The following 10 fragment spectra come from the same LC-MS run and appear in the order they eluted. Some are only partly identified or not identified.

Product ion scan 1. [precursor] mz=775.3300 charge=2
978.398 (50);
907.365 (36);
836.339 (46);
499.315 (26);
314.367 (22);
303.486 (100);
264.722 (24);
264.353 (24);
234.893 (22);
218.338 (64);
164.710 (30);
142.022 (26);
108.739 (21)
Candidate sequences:
  IEEEAAAADGTDDDK (60%)
Peak labels: [(978.398, "y10"), (836.339, "y8"), (907.365, "y9")]

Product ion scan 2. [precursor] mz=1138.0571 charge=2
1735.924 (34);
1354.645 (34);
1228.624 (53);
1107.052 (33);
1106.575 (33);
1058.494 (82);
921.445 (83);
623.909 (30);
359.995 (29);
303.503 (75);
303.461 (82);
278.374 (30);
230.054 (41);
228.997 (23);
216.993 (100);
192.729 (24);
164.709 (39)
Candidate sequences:
  IETM[+15.9949]LGDTAVAVHPQDDRYK (60%)
Peak labels: [(921.445, "y7"), (1058.494, "y8"), (1228.624, "y10"), (1354.645, "b13")]

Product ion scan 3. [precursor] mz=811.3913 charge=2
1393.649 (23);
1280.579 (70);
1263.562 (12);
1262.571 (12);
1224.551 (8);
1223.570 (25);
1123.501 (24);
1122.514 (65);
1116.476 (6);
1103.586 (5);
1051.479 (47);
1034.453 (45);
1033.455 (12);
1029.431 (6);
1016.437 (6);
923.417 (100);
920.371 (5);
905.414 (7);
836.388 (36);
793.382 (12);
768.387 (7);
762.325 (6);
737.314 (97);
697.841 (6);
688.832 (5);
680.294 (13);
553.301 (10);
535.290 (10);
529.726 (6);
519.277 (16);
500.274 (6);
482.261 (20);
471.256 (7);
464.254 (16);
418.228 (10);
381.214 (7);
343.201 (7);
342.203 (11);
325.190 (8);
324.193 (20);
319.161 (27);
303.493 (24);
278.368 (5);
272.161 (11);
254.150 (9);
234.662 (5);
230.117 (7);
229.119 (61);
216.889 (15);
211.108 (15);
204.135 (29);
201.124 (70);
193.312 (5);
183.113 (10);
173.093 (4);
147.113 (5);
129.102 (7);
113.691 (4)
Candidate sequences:
  EVLGTAQSVGC[+58.0055]TVDGK (90%)
Peak labels: [(923.417, "y9"), (737.314, "y7"), (1280.579, "y13"), (201.124, "a2"), (1122.514, "y11"), (229.119, "b2"), (1051.479, "y10"), (1034.453, "y10-NH3"), (836.388, "y8"), (204.135, "y2"), (319.161, "y3"), (1223.570, "y12"), (1393.649, "y14"), (482.261, "b5-H2O"), (324.193, "b3-H2O"), (519.277, "y5"), (211.108, "b2-H2O"), (680.294, "y6"), (1033.455, "y10-H2O"), (1263.562, "y13-NH3"), (1262.571, "y13-H2O"), (342.203, "b3"), (272.161, "internal LGT"), (418.228, "y4"), (553.301, "b6-H2O"), (254.150, "internal LGT-H2O"), (343.201, "internal LGTA"), (768.387, "b8-H2O"), (129.102, "y1-H2O"), (381.214, "b4-H2O"), (905.414, "y9-H2O"), (500.274, "b5"), (688.832, "y14-NH3(2+)"), (147.113, "y1"), (173.093, "internal TA")]

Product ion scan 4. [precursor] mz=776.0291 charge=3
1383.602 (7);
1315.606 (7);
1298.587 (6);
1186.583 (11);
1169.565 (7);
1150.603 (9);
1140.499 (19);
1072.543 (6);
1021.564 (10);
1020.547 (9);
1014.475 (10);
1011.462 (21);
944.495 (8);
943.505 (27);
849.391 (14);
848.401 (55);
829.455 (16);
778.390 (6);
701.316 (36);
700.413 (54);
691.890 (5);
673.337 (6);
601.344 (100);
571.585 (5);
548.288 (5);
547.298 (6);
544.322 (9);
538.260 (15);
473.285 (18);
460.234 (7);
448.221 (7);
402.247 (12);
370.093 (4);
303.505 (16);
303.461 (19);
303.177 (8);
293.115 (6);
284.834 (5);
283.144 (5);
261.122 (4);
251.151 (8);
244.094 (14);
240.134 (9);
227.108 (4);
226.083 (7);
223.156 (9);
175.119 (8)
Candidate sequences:
  HIDTAYFYENENEVGAAVQR (99%)
Modified residues: none
Mass error: -0.3 ppm
Share of listed intensity explained: 67%
Peak labels: [(601.344, "y6"), (848.401, "b7"), (700.413, "y7"), (943.505, "y9"), (1011.462, "b8"), (1140.499, "b9"), (473.285, "y4"), (829.455, "y8"), (538.260, "b5"), (244.094, "internal EN"), (402.247, "y3"), (1186.583, "y11"), (544.322, "y5"), (223.156, "a2"), (251.151, "b2"), (175.119, "y1"), (303.177, "y2"), (226.083, "internal EN-H2O"), (1383.602, "b11"), (1169.565, "y11-NH3"), (1072.543, "y10"), (1298.587, "y12-NH3"), (293.115, "internal YE")]

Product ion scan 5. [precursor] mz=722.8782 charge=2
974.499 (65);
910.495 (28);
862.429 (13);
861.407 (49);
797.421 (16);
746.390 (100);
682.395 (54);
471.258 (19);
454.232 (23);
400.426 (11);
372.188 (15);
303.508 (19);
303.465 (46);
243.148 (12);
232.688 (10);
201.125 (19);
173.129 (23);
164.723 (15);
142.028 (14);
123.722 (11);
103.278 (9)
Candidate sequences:
  SLGNVIDPM[+15.9949]DVIR (90%)
Modified residues: oxidation on M9
Mass error: +1.9 ppm
Share of listed intensity explained: 67%
Peak labels: [(746.390, "y6"), (974.499, "y8"), (682.395, "y6-CH4SO"), (861.407, "y7"), (173.129, "a2"), (454.232, "b5-NH3"), (201.125, "b2"), (471.258, "b5"), (797.421, "y7-CH4SO"), (372.188, "b4")]

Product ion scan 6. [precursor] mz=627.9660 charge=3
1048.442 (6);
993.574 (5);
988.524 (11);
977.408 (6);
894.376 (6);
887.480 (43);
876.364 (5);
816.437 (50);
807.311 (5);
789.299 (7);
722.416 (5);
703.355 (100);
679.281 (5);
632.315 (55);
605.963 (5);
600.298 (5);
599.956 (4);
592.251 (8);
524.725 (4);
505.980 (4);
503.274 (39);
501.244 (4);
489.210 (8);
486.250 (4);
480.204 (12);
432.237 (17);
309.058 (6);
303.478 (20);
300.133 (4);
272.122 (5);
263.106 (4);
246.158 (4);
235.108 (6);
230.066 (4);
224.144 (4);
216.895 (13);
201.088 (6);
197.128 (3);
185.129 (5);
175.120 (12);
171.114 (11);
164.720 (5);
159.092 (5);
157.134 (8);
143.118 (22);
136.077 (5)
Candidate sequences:
  AVC[+58.0055]M[+15.9949]LSNTTAIAEAWAR (90%)
Peak labels: [(703.355, "y6"), (632.315, "y5"), (816.437, "y7"), (887.480, "y8"), (503.274, "y4"), (143.118, "a2"), (432.237, "y3"), (175.120, "y1"), (171.114, "b2"), (988.524, "y9"), (592.251, "b5"), (157.134, "internal AI-CO"), (201.088, "internal AE"), (894.376, "b8"), (309.058, "internal C[+58.0055]M[+15.9949]"), (1048.442, "b10-H2O"), (977.408, "b9-H2O"), (679.281, "b6"), (876.364, "b8-H2O"), (185.129, "internal AI"), (159.092, "W immonium"), (246.158, "y2"), (486.250, "y4-NH3")]

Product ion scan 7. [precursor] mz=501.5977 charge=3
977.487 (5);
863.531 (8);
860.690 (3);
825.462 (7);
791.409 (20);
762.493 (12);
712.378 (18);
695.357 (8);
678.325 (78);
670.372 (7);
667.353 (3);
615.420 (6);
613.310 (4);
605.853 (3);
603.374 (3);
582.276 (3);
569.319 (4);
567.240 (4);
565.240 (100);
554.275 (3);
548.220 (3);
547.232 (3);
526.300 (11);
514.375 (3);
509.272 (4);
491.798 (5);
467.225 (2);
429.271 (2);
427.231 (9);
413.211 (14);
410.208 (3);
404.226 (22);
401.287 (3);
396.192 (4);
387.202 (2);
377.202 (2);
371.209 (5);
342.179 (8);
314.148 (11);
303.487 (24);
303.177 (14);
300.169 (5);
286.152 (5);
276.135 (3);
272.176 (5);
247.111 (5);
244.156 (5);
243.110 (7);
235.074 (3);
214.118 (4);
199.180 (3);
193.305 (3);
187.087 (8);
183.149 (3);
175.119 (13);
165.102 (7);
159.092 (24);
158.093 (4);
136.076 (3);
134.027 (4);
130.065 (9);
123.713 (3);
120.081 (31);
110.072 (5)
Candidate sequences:
  VNQAIWLLC[+58.0055]TGAR (65%)
  VNQAIWLIC[+58.0055]TGAR (20%)
These differ only by I and L, which have the same mass.
Peak labels for the first candidate: [(565.240, "y5"), (678.325, "y6"), (159.092, "W immonium"), (404.226, "y4"), (791.409, "y7"), (712.378, "b6"), (413.211, "b4"), (303.177, "y3"), (175.119, "y1"), (526.300, "b5"), (314.148, "internal NQA"), (427.231, "internal NQAI"), (695.357, "b6-NH3"), (342.179, "b3"), (825.462, "b7"), (243.110, "internal NQ"), (371.209, "internal AIW"), (272.176, "internal IW-CO"), (300.169, "internal IW"), (286.152, "y3-NH3"), (977.487, "y8"), (396.192, "b4-NH3"), (509.272, "b5-NH3"), (158.093, "y1-NH3"), (214.118, "b2"), (547.232, "y5-H2O"), (548.220, "y5-NH3"), (387.202, "y4-NH3")]
Likely also present: FQLDHTFTLIIR, 3+, precursor 501.95. Ions: b2 276.135, y3 401.287, y4 514.375, y5 615.420, y6 762.493, y7 863.531

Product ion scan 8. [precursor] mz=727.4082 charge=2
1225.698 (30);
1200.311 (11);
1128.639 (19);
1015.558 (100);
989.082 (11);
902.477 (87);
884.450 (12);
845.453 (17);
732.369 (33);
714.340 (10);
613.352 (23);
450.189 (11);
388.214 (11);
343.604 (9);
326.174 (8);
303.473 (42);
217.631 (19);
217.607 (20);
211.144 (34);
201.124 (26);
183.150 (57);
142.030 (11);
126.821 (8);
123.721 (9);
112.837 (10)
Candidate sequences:
  EVPIIGLGTWGSPK (99%)
Modified residues: none
Mass error: +2.9 ppm
Share of listed intensity explained: 69%
Peak labels: [(1015.558, "y10"), (902.477, "y9"), (183.150, "internal PI-CO"), (211.144, "internal PI"), (732.369, "y7"), (1225.698, "y12"), (201.124, "a2"), (613.352, "y12(2+)"), (1128.639, "y11"), (845.453, "y8"), (326.174, "b3")]

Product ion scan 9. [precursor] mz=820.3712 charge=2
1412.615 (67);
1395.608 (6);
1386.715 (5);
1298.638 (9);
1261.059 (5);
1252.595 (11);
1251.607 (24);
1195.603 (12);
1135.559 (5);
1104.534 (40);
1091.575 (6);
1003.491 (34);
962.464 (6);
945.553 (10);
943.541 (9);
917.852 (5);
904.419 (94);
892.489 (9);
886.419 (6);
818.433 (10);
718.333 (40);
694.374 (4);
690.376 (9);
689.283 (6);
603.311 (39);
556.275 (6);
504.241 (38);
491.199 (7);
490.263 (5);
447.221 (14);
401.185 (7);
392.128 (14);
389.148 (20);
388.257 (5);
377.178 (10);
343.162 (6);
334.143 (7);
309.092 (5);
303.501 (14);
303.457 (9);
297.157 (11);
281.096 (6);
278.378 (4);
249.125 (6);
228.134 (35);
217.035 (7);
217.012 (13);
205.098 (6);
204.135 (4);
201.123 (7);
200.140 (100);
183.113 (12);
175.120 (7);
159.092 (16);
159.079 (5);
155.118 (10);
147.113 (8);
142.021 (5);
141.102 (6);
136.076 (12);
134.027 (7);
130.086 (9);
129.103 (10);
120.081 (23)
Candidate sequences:
  NIC[+58.0055]FTVWDVGGQDK (90%)
Peak labels: [(200.140, "a2"), (904.419, "y8"), (1412.615, "y12"), (718.333, "y7"), (1104.534, "y10"), (603.311, "y6"), (504.241, "y5"), (228.134, "b2"), (1003.491, "y9"), (1251.607, "y11"), (120.081, "F immonium"), (389.148, "b3"), (159.092, "W immonium"), (447.221, "y4"), (183.113, "internal TV-H2O"), (129.103, "y1-H2O"), (130.086, "y1-NH3"), (147.113, "y1"), (201.123, "internal TV"), (401.185, "internal VWD"), (249.125, "internal FT"), (281.096, "internal C[+58.0055]F-CO"), (309.092, "internal C[+58.0055]F")]

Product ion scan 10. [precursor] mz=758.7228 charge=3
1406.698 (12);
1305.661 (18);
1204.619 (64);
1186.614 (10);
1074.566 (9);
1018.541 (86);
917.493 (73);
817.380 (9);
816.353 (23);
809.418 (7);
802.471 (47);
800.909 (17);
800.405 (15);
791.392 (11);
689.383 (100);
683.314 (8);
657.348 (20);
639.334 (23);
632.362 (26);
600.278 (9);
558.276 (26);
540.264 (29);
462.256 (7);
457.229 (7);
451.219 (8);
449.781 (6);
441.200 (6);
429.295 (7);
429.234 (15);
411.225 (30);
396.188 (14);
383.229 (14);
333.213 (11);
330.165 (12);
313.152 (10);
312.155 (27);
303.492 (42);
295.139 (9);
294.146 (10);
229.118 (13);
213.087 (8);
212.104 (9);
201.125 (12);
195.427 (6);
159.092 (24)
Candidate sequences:
  ETVVEVPNTTWTDIGGLESVK (99%)
Modified residues: none
Mass error: +1.7 ppm
Share of listed intensity explained: 79%
Peak labels: [(689.383, "y7"), (1018.541, "y10"), (917.493, "y9"), (1204.619, "y11"), (802.471, "y8"), (411.225, "b4-H2O"), (540.264, "b5-H2O"), (312.155, "b3-H2O"), (632.362, "y6"), (558.276, "b5"), (159.092, "W immonium"), (639.334, "b6-H2O"), (657.348, "b6"), (1305.661, "y12"), (800.909, "y15-H2O(2+) isotope"), (800.405, "y15-H2O(2+)"), (429.234, "b4"), (229.118, "internal VE"), (330.165, "b3"), (201.125, "internal TV"), (333.213, "y3"), (313.152, "internal PNT"), (1186.614, "y11-H2O"), (295.139, "internal PNT-H2O"), (212.104, "internal PN"), (600.278, "internal PNTTW"), (213.087, "b2-H2O"), (462.256, "y4")]

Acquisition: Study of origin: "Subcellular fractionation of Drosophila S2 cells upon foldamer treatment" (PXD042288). The analysed material came from Drosophila melanogaster. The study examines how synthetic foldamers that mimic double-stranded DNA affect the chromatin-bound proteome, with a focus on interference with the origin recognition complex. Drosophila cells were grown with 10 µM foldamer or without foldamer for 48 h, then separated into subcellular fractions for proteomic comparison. Recorded for this sample: material: cultured cells; medium: Schneider's Drosophila medium; time: 48 h. Cleavage enzyme: trypsin. Fragmentation was carried out by HCD, with Q Exactive HF as the instrument.